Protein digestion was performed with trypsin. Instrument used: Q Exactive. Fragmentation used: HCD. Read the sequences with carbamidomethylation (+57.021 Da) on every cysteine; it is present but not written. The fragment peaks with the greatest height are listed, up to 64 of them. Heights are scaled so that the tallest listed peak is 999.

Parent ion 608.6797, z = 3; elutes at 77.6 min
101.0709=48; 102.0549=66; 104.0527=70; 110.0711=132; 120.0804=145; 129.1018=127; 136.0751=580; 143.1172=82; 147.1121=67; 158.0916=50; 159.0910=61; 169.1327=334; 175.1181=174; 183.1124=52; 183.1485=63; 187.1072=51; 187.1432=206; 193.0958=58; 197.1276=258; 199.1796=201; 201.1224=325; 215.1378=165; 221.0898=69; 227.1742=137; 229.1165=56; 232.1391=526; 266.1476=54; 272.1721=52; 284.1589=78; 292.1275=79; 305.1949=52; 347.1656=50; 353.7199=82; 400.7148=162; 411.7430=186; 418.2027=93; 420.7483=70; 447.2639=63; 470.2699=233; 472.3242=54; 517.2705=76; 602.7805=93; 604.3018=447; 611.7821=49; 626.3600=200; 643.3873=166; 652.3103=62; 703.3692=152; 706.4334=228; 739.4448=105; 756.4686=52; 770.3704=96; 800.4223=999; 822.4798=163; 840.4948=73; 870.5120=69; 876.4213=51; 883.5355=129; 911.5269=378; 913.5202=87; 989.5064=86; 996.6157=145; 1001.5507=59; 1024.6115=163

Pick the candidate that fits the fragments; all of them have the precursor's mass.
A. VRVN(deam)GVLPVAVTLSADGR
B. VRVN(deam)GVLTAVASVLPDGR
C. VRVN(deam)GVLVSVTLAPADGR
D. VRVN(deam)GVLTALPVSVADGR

Result: D, VRVN(deam)GVLTALPVSVADGR.

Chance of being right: 95%
Annotation:
| m/z | ion |
|---|---|
| 120.0804 | b2-NH3^2 |
| 158.0916 | y1-NH3 |
| 169.1327 | internal PV-CO |
| 175.1181 | y1 |
| 187.1072 | internal VS |
| 187.1432 | internal LT-CO |
| 197.1276 | internal PV |
| 215.1378 | internal LT |
| 232.1391 | y2 |
| 266.1476 | internal PVS-H2O |
| 284.1589 | internal PVS |
| 347.1656 | y3 |
| 400.7148 | y8^2 |
| 411.7430 | b8-H2O^2 |
| 418.2027 | y4 |
| 420.7483 | b8^2 |
| 447.2639 | b9-H2O^2 |
| 470.2699 | b4 |
| 517.2705 | y5 |
| 604.3018 | y6 |
| 626.3600 | b6 |
| 703.3692 | y7 |
| 739.4448 | b7 |
| 800.4223 | y8 |
| 822.4798 | b8-H2O |
| 840.4948 | b8 |
| 883.5355 | a9 |
| 911.5269 | b9 |
| 996.6157 | a10 |
| 1024.6115 | b10 |